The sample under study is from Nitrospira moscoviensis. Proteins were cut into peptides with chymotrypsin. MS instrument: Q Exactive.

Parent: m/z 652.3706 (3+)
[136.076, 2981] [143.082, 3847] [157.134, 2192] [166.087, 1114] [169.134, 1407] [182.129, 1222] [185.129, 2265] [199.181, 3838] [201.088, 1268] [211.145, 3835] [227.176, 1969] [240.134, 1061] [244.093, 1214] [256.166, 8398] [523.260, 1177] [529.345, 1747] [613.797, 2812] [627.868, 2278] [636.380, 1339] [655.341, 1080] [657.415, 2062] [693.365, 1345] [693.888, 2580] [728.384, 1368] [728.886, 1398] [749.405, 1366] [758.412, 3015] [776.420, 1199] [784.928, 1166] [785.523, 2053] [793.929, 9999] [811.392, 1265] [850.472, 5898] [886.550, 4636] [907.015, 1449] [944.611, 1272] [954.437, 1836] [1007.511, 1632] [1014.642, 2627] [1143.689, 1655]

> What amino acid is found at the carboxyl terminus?
Residue: leucine or isoleucine (L/I).

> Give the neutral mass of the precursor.
The expression (m/z − 1.00728) × 3 evaluates to 1954.090 Da.

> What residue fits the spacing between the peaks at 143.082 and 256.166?
Difference 113.084, in line with leucine or isoleucine (L/I) (residue mass 113.084).

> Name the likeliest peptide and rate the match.
#1 AALLAEDQEKTKQRVAAL | almost certain

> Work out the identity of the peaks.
[(793.93, "y14++"), (256.17, "b3+"), (850.47, "y15++"), (886.55, "y8+"), (143.08, "b2+"), (199.18, "internal LL-CO"), (758.41, "y13++"), (1014.64, "y9+"), (693.89, "y12++"), (627.87, "y11-NH3++"), (185.13, "y2-H2O+"), (227.18, "internal LL"), (529.35, "y5+"), (1143.69, "y10+"), (907.02, "y16++"), (749.41, "y13-H2O++"), (636.38, "y11++"), (201.09, "internal AE"), (244.09, "internal DQ"), (784.93, "y14-H2O++")]

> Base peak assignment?
m/z 793.929 is assigned as y14++, that is, the last 14 residues (AEDQEKTKQRVAAL), charge 2+.

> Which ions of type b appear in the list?
b2 and b3.

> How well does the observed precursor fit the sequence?
Taking 652.3689 as the calculated m/z, the error equals +2.7 ppm.

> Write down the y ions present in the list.
y5, y8, y9, y10, y11, y12, y13, y14, y15 and y16.